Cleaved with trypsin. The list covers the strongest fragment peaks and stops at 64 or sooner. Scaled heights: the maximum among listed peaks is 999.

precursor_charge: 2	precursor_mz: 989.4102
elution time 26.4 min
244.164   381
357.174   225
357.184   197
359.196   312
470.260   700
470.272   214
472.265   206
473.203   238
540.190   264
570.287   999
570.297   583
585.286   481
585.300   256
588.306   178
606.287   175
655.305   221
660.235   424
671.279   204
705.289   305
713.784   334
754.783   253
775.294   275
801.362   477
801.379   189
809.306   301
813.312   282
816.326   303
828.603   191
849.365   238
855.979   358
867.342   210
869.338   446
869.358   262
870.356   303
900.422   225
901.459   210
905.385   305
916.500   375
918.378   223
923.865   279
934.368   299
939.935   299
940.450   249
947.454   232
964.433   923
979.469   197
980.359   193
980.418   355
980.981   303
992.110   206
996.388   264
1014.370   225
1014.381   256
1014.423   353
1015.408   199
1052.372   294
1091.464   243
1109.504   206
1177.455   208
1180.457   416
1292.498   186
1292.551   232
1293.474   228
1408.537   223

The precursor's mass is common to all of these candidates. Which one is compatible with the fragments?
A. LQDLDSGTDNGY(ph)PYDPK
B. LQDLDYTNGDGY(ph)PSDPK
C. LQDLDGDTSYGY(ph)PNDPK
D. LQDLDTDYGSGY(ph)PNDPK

The answer is D.

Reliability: firm
Identified fragments: y2 at 244.16, y3 at 359.20, y5 at 570.29, y6 at 813.31, y7 at 870.36, y9 at 1014.38, y10 at 1177.46, y11 at 1292.50, y13^2 at 754.78, b3 at 357.17, b4 at 470.26, b5 at 585.29, b7 at 801.36, b8 at 964.43, b12 at 1408.54, y9-H2O at 996.39, y16-H2O^2 at 923.87, b10-NH3 at 1091.46, precursor-H2O^2 at 980.42